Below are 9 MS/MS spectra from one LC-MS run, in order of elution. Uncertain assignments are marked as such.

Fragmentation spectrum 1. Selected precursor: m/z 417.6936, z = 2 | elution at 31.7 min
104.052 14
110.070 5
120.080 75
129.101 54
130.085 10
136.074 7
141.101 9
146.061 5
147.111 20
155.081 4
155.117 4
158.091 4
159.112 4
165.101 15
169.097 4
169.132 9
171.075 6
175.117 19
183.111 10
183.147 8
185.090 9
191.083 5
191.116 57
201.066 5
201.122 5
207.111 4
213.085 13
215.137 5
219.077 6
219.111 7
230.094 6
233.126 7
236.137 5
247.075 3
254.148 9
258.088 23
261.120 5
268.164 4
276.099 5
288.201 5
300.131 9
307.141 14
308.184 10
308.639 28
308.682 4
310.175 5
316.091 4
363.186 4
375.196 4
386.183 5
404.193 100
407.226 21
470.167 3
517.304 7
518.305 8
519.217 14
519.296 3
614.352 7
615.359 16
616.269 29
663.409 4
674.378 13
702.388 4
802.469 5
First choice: AFPDPC(+57.02)K [99%]
Annotated peaks: 120.08 is immonium F; 129.10 is y1-H2O+; 130.09 is y1-NH3+; 147.11 is y1+; 185.09 is internal PD-CO; 191.12 is a2+; 213.09 is internal PD; 219.11 is b2+; 230.09 is internal PC(+57.02)-CO; 258.09 is internal PC(+57.02); 307.14 is y2+; 308.64 is y5++; 386.18 is y3-H2O+; 404.19 is y3+; 470.17 is internal PDPC(+57.02); 519.22 is y4+; 616.27 is y5+

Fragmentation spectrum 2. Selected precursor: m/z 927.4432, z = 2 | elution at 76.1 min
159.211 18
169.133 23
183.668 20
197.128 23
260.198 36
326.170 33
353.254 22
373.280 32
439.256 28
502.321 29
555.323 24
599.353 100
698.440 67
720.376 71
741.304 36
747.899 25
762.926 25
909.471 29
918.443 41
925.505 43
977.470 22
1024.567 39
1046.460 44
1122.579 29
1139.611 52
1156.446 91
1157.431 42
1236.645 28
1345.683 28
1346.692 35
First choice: IASC(+57.02)WNHDGDPVELLK [90%]
Annotated peaks: 260.20 is y2+; 326.17 is internal PVE; 373.28 is y3+; 439.26 is internal PVEL; 502.32 is y4+; 698.44 is y6+; 741.30 is b13++; 918.44 is p-H2O++; 1122.58 is y10+; 1156.45 is b10+; 1236.65 is y11+

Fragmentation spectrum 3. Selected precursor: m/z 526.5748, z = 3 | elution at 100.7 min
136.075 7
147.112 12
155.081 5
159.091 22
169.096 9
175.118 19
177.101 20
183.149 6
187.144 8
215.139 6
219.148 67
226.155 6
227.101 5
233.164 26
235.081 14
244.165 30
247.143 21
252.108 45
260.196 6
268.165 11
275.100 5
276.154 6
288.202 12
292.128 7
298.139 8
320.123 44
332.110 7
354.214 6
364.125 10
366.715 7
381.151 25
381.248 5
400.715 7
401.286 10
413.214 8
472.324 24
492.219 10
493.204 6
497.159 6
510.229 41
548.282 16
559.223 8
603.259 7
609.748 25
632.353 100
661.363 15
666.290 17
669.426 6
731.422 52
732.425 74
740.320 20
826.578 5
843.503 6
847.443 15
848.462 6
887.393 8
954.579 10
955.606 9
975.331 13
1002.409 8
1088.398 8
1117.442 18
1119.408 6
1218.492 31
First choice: VFITDDFHD(-18.01)MMPK [80%]; alternatively another sequence or form [20%]
Annotated peaks: 147.11 is y1+; 219.15 is a2+; 226.16 is y2-H2O+; 244.17 is y2+; 247.14 is b2+; 332.11 is internal TDD; 497.16 is internal HD(-18.01)MM; 559.22 is y9++; 603.26 is y5+; 609.75 is y10++; 666.29 is y11++; 740.32 is y6+; 887.39 is y7+; 1002.41 is y8+; 1117.44 is y9+; 1218.49 is y10+

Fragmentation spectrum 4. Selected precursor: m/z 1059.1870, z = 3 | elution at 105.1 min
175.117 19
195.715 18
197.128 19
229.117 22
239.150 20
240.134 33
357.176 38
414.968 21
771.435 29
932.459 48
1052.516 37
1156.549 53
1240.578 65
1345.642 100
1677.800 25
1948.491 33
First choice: IDQKPLPTTDSTVTSTFWSHGLAEMAGQR selected as M+1 [90%]
Annotated peaks: 175.12 is y1+; 229.12 is b2+; 357.18 is b3+; 932.46 is y9+; 1156.55 is y11+; 1240.58 is y23++; 1345.64 is y25++

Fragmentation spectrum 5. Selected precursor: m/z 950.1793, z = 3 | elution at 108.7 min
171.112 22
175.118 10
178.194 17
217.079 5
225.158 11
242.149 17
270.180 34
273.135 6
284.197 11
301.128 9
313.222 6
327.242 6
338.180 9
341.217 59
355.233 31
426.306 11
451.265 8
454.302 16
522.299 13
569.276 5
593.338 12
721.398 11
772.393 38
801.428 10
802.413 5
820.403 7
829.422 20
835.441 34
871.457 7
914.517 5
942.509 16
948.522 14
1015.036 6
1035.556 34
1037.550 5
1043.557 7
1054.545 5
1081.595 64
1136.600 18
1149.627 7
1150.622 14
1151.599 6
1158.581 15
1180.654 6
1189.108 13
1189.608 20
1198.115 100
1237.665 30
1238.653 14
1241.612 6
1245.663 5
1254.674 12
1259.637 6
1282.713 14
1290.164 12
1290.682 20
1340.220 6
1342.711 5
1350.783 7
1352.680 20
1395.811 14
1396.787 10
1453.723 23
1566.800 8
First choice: VAVAIPNRPPD(-18.01)AVLTDTTSLNQAALYR [75%]; alternatively another sequence or form [25%]
Annotated peaks: 171.11 is b2+; 175.12 is y1+; 217.08 is internal TD; 242.15 is internal AVA; 270.18 is b3+; 284.20 is internal VAI; 313.22 is a4+; 338.18 is y2+; 341.22 is b4+; 355.23 is internal AVAI; 426.31 is a5+; 451.27 is y3+; 454.30 is b5+; 522.30 is y4+; 593.34 is y5+; 721.40 is y6+; 835.44 is y7+; 948.52 is y8+; 1035.56 is y9+; 1136.60 is y10+; 1189.11 is y22-H2O++; 1189.61 is y22-NH3++; 1198.12 is y22++; 1245.66 is y23-H2O++; 1254.67 is y23++; 1282.71 is b13+; 1290.16 is y24++; 1352.68 is y12+; 1395.81 is b14+; 1453.72 is y13+; 1566.80 is y14+

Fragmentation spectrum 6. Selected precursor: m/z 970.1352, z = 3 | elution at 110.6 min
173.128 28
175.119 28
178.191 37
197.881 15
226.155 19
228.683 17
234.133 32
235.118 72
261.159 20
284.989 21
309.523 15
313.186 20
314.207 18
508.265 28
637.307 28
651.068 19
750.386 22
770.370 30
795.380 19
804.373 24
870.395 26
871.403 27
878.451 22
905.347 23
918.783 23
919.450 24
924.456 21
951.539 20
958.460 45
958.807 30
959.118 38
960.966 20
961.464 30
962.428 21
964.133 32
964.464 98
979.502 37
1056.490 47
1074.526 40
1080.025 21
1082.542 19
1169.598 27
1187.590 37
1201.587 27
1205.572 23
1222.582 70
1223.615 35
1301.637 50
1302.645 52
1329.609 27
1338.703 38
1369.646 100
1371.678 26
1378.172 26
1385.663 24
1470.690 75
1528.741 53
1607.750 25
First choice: HPNGTQ(-17.03)ETILLNHTFNETQIEWFR [50%]; alternatively HPN(-17.03)GTQETILLNHTFNETQIEWFR [15%]; alternatively another sequence or form [35%]
Annotated peaks (best match): 175.12 is y1+; 235.12 is b2+; 508.27 is y3+; 637.31 is y4+; 750.39 is y5+; 770.37 is b14++; 795.38 is y12-H2O++; 804.37 is y12++; 878.45 is y6+; 964.13 is p-H2O+++; 964.46 is p-NH3+++; 979.50 is y7+; 1074.53 is b10+; 1080.03 is b19++; 1169.60 is b11-H2O+; 1187.59 is b11+; 1201.59 is y19++; 1205.57 is y9-NH3+; 1222.58 is y9+; 1301.64 is b12+; 1302.65 is b12+ iso1; 1369.65 is y10+; 1470.69 is y11+; 1607.75 is y12+

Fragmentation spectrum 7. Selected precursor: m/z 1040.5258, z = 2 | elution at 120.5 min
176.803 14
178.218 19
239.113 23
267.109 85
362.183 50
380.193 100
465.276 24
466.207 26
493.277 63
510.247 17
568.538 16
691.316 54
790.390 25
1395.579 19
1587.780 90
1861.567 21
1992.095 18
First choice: HELLPSVNDITAVGPAHFY [90%]
Annotated peaks: 239.11 is a2+; 267.11 is b2+; 362.18 is b3-H2O+; 380.19 is b3+; 466.21 is y3+; 493.28 is b4+; 691.32 is y6+; 790.39 is y7+; 1587.78 is y15+

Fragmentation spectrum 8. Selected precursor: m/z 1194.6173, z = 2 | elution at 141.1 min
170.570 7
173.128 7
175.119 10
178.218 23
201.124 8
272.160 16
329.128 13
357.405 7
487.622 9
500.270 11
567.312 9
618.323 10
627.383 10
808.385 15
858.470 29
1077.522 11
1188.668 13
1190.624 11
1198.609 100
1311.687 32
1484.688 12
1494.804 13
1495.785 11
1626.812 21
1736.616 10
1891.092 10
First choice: SLAVEYVDSLLPENPLQEPFK [90%]
Annotated peaks: 173.13 is a2+; 201.12 is b2+; 272.16 is b3+; 500.27 is b5+; 858.47 is y7+; 1190.62 is b11+; 1198.61 is y10+; 1311.69 is y11+; 1626.81 is y14+

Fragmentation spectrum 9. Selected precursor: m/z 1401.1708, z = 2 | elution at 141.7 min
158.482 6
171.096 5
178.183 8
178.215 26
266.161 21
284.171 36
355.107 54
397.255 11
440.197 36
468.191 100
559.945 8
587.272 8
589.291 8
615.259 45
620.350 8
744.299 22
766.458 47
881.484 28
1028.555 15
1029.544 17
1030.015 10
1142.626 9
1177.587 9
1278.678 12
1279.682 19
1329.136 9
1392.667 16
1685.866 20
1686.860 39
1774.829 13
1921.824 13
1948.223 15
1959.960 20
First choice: C(+39.99)GPGLFEVGSEPFYHLFDGQALLHK [35%]; alternatively another sequence or form [65%]
Annotated peaks: 266.16 is y2-H2O+; 284.17 is y2+; 355.11 is b4+; 397.26 is y3+; 440.20 is a5+; 468.19 is b5+; 615.26 is b6+; 744.30 is b7+; 766.46 is y7+; 881.48 is y8+; 1028.56 is y9+; 1392.67 is p-NH3++; 1685.87 is y14+; 1686.86 is y14+ iso1

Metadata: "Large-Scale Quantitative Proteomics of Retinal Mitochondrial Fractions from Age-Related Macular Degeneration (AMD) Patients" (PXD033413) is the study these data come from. Origin (species): Homo sapiens. Sample conditions: material: retinal pigment epithelium, organelle-enriched fraction; clinical group: early AMD (Minnesota Grading System stage 2). Peptides were generated by digestion with trypsin. Measurements were performed with Orbitrap Fusion Lumos as the instrument.